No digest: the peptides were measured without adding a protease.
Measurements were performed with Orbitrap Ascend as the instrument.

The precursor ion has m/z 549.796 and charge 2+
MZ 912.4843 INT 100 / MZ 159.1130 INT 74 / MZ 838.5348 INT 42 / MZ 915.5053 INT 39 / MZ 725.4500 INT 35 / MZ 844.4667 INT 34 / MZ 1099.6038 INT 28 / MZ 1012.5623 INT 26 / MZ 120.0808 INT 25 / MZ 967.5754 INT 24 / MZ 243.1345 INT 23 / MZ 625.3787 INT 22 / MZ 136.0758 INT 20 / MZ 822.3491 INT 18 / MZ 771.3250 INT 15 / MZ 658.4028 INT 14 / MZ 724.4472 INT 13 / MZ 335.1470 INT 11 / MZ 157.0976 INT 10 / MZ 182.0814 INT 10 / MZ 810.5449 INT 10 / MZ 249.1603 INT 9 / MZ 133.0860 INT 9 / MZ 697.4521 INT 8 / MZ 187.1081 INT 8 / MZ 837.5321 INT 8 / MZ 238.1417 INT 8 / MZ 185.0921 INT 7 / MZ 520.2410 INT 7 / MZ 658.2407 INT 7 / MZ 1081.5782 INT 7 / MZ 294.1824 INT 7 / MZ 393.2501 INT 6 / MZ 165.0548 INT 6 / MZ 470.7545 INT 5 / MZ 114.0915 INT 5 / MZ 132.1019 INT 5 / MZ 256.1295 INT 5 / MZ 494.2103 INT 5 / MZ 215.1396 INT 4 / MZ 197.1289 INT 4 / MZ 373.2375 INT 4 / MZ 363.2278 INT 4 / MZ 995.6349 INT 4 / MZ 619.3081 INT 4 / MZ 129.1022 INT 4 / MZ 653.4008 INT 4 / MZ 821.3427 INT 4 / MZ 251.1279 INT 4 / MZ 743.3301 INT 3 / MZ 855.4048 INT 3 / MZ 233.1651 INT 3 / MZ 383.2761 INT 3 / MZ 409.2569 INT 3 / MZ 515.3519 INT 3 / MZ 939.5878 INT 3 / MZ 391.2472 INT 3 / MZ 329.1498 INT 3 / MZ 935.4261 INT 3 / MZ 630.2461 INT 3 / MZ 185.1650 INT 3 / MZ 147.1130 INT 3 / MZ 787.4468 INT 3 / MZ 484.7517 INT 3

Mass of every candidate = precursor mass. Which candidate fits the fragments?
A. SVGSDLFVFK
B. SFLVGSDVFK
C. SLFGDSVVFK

Option: A; peptide: SVGSDLFVFK. The b and y ions that match come to 6 for A, 3 for B and 4 for C.

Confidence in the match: 0.98
Fragment matches: 147.1130 -> y1, 294.1824 -> y2, 393.2501 -> y3, 653.4008 -> y5, 912.4843 -> y8, 187.1081 -> b2, 129.1022 -> y1-H2O, 159.1130 -> a2, 120.0808 -> imm(F)
Likely co-fragmented peptide: SPAGEWRALL [z=2] - 132.1019 -> y1, 185.0921 -> b2, 256.1295 -> b3, 658.4028 -> y5, 787.4468 -> y6, 844.4667 -> y7, 915.5053 -> y8, 1012.5623 -> y9